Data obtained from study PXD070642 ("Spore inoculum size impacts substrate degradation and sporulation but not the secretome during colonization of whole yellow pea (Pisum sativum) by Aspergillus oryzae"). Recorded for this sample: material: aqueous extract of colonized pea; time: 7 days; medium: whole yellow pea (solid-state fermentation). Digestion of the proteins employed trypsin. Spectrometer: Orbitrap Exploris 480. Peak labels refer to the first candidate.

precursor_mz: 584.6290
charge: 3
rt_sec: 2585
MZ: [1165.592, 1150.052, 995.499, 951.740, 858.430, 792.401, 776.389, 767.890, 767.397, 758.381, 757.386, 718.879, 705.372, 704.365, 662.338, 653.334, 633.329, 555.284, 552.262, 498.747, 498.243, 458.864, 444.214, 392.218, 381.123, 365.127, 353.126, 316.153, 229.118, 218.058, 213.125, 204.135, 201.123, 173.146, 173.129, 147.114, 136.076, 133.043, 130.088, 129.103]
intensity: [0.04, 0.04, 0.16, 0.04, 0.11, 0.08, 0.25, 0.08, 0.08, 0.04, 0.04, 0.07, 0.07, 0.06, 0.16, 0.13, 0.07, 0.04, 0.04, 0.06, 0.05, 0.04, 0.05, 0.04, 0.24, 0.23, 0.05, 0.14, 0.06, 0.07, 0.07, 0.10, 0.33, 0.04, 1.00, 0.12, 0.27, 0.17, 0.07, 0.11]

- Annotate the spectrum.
  147.114: y1 +K | 204.135: y2 +G | 392.218: y4 +ST | 555.284: y5 +Y | 757.386: y7 +TT | 858.430: y8 +T | 995.499: y9 +H | 498.243: y9(2+) | 1165.592: y11 +GI | 662.338: y13(2+) +GT | 718.879: y14(2+) +L | 776.389: y15(2+) +D | 201.123: b2 +SL | 316.153: b3 +D | 129.103: y1-H2O | 130.088: y1-NH3 | 653.334: y13-H2O(2+) | 767.397: y15-H2O(2+) | 767.890: y15-NH3(2+) | 173.129: a2 | 229.118: int LD | 136.076: immonium Y

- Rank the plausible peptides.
  SLDLGTGIHTTTYSTGK
Confidence: 99%
Close rivals: -

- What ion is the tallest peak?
  m/z: 173.129 | Ion: a2 | Description: the first 2 residues (SL), charge 1+, minus CO

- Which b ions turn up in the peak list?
  b2 and b3.

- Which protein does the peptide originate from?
  Probable alpha-fucosidase A (afcA, Q2USL3, Aspergillus oryzae), residues 134 to 150.

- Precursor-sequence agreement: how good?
  Taking 584.6319 as the calculated m/z, the error equals -4.9 ppm.